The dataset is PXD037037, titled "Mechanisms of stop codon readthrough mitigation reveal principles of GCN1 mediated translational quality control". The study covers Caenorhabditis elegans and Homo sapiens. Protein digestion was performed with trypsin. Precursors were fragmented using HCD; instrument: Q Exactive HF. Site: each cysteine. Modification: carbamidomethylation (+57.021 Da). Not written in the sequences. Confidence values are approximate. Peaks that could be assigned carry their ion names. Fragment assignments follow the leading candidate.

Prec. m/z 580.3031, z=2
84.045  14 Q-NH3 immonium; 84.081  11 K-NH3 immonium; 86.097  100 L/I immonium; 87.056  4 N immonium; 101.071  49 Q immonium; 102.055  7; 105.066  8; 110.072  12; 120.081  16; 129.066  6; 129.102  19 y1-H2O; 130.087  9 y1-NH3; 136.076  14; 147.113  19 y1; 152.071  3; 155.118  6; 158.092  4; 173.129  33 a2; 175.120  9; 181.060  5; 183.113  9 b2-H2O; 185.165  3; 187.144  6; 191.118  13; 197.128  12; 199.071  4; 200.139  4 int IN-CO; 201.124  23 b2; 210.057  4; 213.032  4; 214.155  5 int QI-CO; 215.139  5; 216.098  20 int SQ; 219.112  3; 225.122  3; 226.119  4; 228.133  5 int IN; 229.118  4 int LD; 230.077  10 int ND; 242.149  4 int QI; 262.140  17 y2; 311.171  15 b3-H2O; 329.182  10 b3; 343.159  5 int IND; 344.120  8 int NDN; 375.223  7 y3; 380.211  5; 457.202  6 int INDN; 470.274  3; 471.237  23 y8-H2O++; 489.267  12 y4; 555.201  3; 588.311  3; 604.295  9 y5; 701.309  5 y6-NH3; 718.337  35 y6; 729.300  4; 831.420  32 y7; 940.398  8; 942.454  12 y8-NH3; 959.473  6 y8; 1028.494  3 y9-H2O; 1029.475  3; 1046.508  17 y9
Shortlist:
1. LSQINDNLDK: 0.99
PTMs: none
Theoretical neutral mass: 1158.5881 Da
Share of listed intensity explained: 76%
Bonds covered: 9 of 9
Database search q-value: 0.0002